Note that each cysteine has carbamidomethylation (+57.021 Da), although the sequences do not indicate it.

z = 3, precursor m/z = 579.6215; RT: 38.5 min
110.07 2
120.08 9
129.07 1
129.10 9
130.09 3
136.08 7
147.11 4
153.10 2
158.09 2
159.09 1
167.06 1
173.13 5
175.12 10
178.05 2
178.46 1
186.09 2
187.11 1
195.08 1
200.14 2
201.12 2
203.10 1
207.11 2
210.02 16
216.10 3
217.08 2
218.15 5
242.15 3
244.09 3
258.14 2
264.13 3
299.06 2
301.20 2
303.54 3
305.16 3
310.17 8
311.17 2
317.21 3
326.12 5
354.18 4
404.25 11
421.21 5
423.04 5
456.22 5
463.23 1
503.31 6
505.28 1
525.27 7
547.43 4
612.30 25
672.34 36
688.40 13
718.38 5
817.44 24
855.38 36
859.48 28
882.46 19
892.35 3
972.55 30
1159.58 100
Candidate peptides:
#1 [Formyl]-KPGSVDQDPIFSQYK | 70%
#2 anything else | 30%
Neutral mass: 1735.843 Da
Peaks accounted for:
| m/z | ion |
|---|---|
| 120.08 | immonium F |
| 129.10 | a(1)+ |
| 130.09 | y(1)-NH3+ |
| 136.08 | immonium Y |
| 147.11 | y(1)+ |
| 310.17 | y(2)+ |
| 311.17 | b(3)+ |
| 421.21 | y(3)-NH3+ |
| 525.27 | y(4)+ |
| 612.30 | b(6)+ |
| 672.34 | y(5)+ |
| 855.38 | b(8)+ |
| 882.46 | y(7)+ |

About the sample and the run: Organism of origin: Chlamydomonas reinhardtii. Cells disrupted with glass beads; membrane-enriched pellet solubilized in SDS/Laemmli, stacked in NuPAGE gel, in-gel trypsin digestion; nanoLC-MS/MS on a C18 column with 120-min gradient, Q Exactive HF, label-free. Conditions of this sample: material: cells, membrane-enriched pellet; treatment: UV-B; time: 16 h; medium: High Salt Medium. The protein sample was treated with trypsin for digestion. The instrument in this experiment was Q Exactive HF.